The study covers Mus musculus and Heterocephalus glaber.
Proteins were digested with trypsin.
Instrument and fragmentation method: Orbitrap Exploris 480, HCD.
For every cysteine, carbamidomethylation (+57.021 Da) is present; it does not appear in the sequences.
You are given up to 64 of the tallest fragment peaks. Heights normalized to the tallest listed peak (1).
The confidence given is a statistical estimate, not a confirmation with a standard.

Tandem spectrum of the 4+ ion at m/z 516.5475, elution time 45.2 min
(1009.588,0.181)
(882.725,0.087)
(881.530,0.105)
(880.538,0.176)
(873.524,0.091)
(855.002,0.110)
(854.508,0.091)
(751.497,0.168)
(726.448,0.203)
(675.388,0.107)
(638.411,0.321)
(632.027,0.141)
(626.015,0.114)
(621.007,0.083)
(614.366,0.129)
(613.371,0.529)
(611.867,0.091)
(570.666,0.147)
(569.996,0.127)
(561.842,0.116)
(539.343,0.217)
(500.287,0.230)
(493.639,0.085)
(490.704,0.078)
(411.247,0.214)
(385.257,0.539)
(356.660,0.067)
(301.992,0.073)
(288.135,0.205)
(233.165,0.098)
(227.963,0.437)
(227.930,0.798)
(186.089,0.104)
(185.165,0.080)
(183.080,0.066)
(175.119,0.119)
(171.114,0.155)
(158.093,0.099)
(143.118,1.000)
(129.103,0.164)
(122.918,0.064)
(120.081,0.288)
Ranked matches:
  GINATEKQVLEEIVKHVR, probability 0.99
Formula: C90H155N27O28; Calculated mass: 2062.1535 Da; Mass error: +3.6 ppm; Intensity explained: 39%; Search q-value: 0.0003; Precursor neutral mass: 2062.161 Da; Order taken from the database: G1-I2, N3-A4, T5-K7, Q8-V9, H16-V17
Fragment annotation:
(1009.588,0.181) y8
(882.725,0.087) ?
(881.530,0.105) ?
(880.538,0.176) y7
(873.524,0.091) ?
(855.002,0.110) y14(2+) iso1
(854.508,0.091) y14(2+)
(751.497,0.168) y6
(726.448,0.203) ?
(675.388,0.107) y11(2+)
(638.411,0.321) y5
(632.027,0.141) ?
(626.015,0.114) ?
(621.007,0.083) ?
(614.366,0.129) ?
(613.371,0.529) ?
(611.867,0.091) ?
(570.666,0.147) ?
(569.996,0.127) y14(3+)
(561.842,0.116) y9(2+)
(539.343,0.217) y4
(500.287,0.230) ?
(493.639,0.085) ?
(490.704,0.078) ?
(411.247,0.214) y3
(385.257,0.539) ?
(356.660,0.067) ?
(301.992,0.073) ?
(288.135,0.205) ?
(233.165,0.098) ?
(227.963,0.437) ?
(227.930,0.798) ?
(186.089,0.104) ?
(185.165,0.080) ?
(183.080,0.066) ?
(175.119,0.119) y1
(171.114,0.155) b2
(158.093,0.099) y1-17
(143.118,1.000) a2
(129.103,0.164) ?
(122.918,0.064) ?
(120.081,0.288) ?